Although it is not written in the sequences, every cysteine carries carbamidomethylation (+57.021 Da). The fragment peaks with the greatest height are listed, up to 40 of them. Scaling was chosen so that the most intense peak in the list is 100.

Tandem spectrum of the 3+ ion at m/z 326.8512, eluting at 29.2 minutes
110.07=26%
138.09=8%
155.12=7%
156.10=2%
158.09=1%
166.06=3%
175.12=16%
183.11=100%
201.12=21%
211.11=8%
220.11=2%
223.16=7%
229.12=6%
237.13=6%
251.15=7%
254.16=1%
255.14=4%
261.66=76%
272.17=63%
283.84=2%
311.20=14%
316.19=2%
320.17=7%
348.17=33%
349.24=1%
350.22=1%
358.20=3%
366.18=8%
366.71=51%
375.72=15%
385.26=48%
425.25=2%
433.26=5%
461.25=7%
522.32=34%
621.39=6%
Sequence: EVEVHLPR
Posterior probability: 99%
Could also be: -
Modified residues: none | Formula: C43H71N13O13 | Calculated monoisotopic mass: 977.5294 Da | Cleavages seen: 7 of 7 | Source protein: Serpin B11 (SERPINB11, Q96P15) | Residues: 281-288 | Taxon: Homo sapiens | Measured neutral mass: 977.532 Da | Order not shown by the fragments: none
Interpreted peaks:
* 110.07 = imm. H
* 158.09 = y1-17
* 175.12 = y1
* 201.12 = a2
* 211.11 = b2-18
* 223.16 = HL-28 internal
* 229.12 = b2
* 237.13 = VH internal
* 251.15 = HL internal
* 254.16 = y2-18
* 255.14 = y2-17
* 261.66 = y4^2+
* 272.17 = y2
* 283.84 = y7^3+
* 311.20 = y5^2+
* 348.17 = EVH-18 internal
* 350.22 = VHL internal
* 366.18 = EVH internal
* 366.71 = y6-18^2+
* 375.72 = y6^2+
* 385.26 = y3
* 425.25 = y7^2+
* 522.32 = y4
* 621.39 = y5

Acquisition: organism=Homo sapiens. Protease for the digest: trypsin. The fragmentation method was HCD.